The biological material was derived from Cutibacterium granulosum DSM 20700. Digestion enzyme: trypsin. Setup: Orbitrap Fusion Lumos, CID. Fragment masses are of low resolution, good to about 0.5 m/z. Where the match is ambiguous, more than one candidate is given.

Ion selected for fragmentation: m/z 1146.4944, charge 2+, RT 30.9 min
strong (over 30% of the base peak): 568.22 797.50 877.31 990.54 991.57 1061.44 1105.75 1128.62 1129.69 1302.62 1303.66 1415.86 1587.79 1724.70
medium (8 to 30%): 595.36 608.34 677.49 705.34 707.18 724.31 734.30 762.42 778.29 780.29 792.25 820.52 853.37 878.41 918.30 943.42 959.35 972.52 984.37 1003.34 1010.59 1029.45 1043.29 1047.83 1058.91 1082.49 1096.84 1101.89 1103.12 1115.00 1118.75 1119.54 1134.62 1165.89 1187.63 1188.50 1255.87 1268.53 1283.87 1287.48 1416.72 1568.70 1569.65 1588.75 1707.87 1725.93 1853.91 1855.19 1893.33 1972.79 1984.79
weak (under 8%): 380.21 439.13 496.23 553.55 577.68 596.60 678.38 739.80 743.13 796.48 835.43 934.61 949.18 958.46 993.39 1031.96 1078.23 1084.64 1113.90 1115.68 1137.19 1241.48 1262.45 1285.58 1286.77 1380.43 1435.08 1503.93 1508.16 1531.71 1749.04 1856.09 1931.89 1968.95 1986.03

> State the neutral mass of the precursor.
2290.974 Da, where the mass equals 2 times (m/z − 1.00728).

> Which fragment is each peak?
595.36 y5, 724.31 y6 +E, 853.37 y7 +E, 990.54 y8 +H, 1105.75 y9 +D, 553.55 y9++, 1268.53 y10 +Y, 1415.86 y11 +F, 1587.79 y13 +GD, 1724.70 y14 +H, 1853.91 y15 +E, 1984.79 y16 +M, 1061.44 y17++ +H, 439.13 b4, 568.22 b5 +E, 705.34 b6 +H, 762.42 b7 +G, 877.31 b8 +D, 1187.63 b10 +FY, 1302.62 b11 +D, 1568.70 b13 +HE, 1931.89 b16 +ESF, 835.43 y7-H2O, 972.52 y8-H2O, 1569.65 y13-H2O, 1285.58 b11-NH3, 677.49 a6, 734.30 a7, 878.41 b8 isotope, 991.57 y8 isotope, 1303.66 b11 isotope, 1416.72 y11 isotope, 1588.75 y13 isotope

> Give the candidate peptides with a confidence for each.
VAHMEHGDFYDHEESFVSR
Confidence: 99%

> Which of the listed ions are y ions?
y5, y6, y7, y8, y9, y10, y11, y13, y14, y15, y16 and y17.

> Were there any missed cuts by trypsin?
Zero missed sites.